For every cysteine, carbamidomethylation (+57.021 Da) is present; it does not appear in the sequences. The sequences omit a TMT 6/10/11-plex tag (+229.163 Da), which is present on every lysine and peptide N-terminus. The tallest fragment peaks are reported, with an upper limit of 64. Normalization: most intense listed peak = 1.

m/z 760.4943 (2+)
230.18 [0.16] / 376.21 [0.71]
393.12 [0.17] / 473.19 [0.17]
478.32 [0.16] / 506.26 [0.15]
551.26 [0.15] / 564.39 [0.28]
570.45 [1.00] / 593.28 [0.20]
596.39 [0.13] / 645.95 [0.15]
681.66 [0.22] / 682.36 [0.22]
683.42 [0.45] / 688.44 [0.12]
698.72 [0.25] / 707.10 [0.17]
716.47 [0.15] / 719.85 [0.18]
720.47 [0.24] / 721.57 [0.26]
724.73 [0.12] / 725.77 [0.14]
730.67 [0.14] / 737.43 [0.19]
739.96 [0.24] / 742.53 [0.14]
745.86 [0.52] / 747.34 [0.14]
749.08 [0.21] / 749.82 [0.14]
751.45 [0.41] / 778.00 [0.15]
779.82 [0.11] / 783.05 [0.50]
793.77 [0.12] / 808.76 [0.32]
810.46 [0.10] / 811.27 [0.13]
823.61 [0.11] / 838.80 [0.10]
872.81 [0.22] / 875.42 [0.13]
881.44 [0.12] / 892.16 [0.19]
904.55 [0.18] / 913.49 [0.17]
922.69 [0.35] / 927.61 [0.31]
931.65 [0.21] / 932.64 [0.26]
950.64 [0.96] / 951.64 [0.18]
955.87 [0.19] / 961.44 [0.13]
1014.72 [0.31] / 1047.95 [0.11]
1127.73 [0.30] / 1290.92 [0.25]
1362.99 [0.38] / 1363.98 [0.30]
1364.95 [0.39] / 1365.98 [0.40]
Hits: {"YLSKPPK": 0.99}
Modified residues: only the fixed ones
Elemental formula: C64[13C]12H125N12[15N]3O16
Bond coverage: 6 of 6
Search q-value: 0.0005
Taxon: Homo sapiens
Precursor neutral mass: 1518.974 Da
Order not fixed by the main ion series: none
Peak annotations: 570.45 y3, 950.64 b4, 376.21 y1, 751.45 prec-H2O++, 1014.72 y5, 927.61 y4, 1127.73 y6, 932.64 b4-H2O, 593.28 b3, 951.64 b4 13C, 393.12 b1, 473.19 y2, 478.32 a2, 506.26 b2

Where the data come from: organism=Homo sapiens. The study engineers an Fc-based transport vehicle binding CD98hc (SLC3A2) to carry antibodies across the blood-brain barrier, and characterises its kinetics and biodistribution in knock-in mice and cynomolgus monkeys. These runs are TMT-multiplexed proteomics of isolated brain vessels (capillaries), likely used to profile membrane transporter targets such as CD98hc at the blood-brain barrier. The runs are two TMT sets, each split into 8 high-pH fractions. Digested with trypsin. The instrument was Orbitrap Fusion, and the fragmentation method was CID. Fragments were measured at unit resolution, so match them within 0.5 m/z.